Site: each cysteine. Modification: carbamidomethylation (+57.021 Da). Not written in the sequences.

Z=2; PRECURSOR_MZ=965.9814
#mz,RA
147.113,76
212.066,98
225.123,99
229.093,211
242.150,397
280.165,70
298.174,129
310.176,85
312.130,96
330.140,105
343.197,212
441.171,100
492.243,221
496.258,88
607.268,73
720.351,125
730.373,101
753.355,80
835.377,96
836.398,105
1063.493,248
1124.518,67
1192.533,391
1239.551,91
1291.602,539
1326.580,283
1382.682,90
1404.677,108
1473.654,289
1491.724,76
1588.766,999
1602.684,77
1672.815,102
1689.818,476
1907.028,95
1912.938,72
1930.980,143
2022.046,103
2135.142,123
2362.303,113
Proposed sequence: IQTPSIVEVEDLDSTER (confidence 0.99)
Mods: none
Mass error: -2.5 ppm
Share of listed intensity explained: 62%
Organism: Nematostella vectensis
Precursor neutral mass: 1929.948 Da
Order not fixed by the main ion series: I1-Q2, V9-E10, S14-R17
Ion assignments: 225.123: b2-NH3; 242.150: b2; 280.165: internal PSI-H2O; 298.174: internal PSI; 343.197: b3; 492.243: y4; 607.268: y5; 720.351: y6; 835.377: y7; 836.398: y15-H2O(2+); 1063.493: y9; 1192.533: y10; 1291.602: y11; 1404.677: y12; 1491.724: y13; 1588.766: y14; 1689.818: y15

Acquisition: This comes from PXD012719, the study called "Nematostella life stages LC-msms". Species: Nematostella vectensis. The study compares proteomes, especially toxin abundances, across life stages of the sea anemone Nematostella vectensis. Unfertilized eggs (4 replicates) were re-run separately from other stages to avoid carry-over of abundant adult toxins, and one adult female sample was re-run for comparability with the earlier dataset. The peptides come from proteins digested with trypsin. Mass spectrometer: Q Exactive. The peak lists were processed by MaxQuant, which moves fragments of known charge to their 1+ m/z.